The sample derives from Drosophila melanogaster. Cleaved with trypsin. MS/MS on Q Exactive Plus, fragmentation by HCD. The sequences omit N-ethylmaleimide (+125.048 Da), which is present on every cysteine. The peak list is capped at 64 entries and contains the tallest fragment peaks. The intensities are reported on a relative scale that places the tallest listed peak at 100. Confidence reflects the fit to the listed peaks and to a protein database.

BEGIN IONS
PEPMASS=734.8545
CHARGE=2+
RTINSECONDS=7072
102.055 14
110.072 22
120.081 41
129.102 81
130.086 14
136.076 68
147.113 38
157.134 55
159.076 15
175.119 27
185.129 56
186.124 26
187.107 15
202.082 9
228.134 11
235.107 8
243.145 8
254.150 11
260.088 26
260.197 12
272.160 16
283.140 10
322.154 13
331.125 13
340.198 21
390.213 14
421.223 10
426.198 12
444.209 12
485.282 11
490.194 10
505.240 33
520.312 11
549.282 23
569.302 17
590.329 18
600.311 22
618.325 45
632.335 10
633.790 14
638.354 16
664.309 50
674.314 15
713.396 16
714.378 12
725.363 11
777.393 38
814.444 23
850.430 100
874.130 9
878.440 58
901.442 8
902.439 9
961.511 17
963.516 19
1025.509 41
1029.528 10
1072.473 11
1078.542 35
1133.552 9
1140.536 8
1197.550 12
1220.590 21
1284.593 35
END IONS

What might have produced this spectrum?
LASGDFTIDQVM(ox)R
ID confidence: very likely

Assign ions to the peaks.
175.119 → y1 +R
322.154 → y2 +M(ox)
421.223 → y3 +V
549.282 → y4 +Q
664.309 → y5 +D
777.393 → y6 +I
878.440 → y7 +T
1025.509 → y8 +F
1140.536 → y9 +D
1197.550 → y10 +G
1284.593 → y11 +S
185.129 → b2 +LA
272.160 → b3 +S
444.209 → b5 +GD
485.282 → y4-CH4SO
600.311 → y5-CH4SO
713.396 → y6-CH4SO
814.444 → y7-CH4SO
961.511 → y8-CH4SO
1133.552 → y10-CH4SO
1220.590 → y11-CH4SO
633.790 → y11-H2O(2+)
254.150 → b3-H2O
426.198 → b5-H2O
674.314 → b7-H2O
157.134 → a2
260.088 → internal SGD
331.125 → internal ASGD
490.194 → internal DQVM(ox)
120.081 → Imm-F

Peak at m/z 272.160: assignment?
You are looking at b3 at m/z 272.160, which corresponds to the first 3 residues (LAS), charge 1+.

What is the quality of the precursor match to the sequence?
The calculated value is m/z 734.8587, and the resulting error is -5.7 ppm.